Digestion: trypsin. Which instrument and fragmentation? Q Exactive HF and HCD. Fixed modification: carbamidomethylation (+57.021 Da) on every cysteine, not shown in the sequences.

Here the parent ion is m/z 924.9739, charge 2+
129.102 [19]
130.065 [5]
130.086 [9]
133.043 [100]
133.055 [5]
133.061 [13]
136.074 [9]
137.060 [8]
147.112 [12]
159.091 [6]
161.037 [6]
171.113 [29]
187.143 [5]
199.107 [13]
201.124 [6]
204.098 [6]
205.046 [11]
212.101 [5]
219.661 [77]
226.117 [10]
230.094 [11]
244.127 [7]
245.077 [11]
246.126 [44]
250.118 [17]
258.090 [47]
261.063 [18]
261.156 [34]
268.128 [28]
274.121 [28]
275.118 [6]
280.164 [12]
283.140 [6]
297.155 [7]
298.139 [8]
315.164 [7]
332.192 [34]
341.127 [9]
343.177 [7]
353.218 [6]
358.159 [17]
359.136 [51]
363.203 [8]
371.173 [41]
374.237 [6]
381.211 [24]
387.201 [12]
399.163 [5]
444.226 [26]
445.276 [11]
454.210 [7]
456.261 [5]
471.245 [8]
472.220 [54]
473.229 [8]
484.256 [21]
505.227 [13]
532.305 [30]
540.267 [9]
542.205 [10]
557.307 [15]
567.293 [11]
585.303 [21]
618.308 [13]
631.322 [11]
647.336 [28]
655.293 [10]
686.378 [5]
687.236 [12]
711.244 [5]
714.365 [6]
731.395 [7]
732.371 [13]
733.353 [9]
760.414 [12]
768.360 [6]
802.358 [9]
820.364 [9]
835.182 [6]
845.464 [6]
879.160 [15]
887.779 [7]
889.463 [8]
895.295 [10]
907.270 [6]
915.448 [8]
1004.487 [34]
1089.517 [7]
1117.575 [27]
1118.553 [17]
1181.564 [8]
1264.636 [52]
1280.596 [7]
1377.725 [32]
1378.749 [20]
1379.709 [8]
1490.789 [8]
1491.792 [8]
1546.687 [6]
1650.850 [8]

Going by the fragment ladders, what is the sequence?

Taking the precursor at m/z 924.9739 with its charge of 2+, we get a neutral mass of 1847.933 Da.

y ladder from the C-terminus, baseline water + proton = 19.018:
y1 147.112: +128.094 = K
y2 261.156: +114.044 = N
y3 332.192: +71.036 = A
y4 445.276: +113.084 = L/I
y5 532.305: +87.029 = S
y6 647.336: +115.031 = D
y7 760.414: +113.078 = L/I
y8 889.463: +129.049 = E
y9 1004.487: +115.024 = D
y10 1117.575: +113.088 = L/I
y11 1264.636: +147.061 = F
y12 1377.725: +113.089 = L/I
y14 1650.850: +273.125 = a gap that could be C(+57.02) + L/I, or S + W
The gap from the last y ion to the whole peptide (MH+) is 198.09, which corresponds to a gap that could be P + T

b ladder, starting at 1.007 for a proton, read from the N-terminus:
b2 199.107: +198.100 = a gap that could be P + T
b3 359.136: +160.029 = C(+57.02)
b4 472.220: +113.084 = L/I
b5 585.303: +113.083 = L/I
b6 732.371: +147.068 = F
b7 845.464: +113.093 = L/I
b9 1089.517: +244.053 = a gap that could be D + E

These steps get as far as {198.100}CLLFLDELDSLANK, leaving the gaps open. Mass does not tell L from I, so L stands for either.

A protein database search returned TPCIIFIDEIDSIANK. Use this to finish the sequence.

Gap 198.100 -> TP (198.100)
Its calculated mass is 1847.934 Da, and the precursor gives 1847.933.

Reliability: confident
Identified fragments:
  133.043 imm C(cam)
  472.220 b4
  1264.636 y11
  359.136 b3
  371.173 int PCI
  1004.487 y9
  261.156 y2
  332.192 y3
  1377.725 y12
  532.305 y5
  171.113 a2
  647.336 y6
  1117.575 y10
  444.226 a4
  585.303 b5
  484.256 int PCII
  129.102 y1-H2O
  358.159 int IDE
  557.307 a5
  199.107 b2
  505.227 int FIDE
  732.371 b6
  760.414 y7
  147.112 y1
  445.276 y4
  567.293 b5-H2O
  631.322 int PCIIF
  341.127 b3-H2O
  130.086 y1-NH3
  1650.850 y14
  1491.792 y13 iso1
  889.463 y8
  471.245 int IDEI
  1490.789 y13
  244.127 y2-NH3
  315.164 y3-NH3
  454.210 b4-H2O
  1089.517 b9
  714.365 b6-H2O
  845.464 b7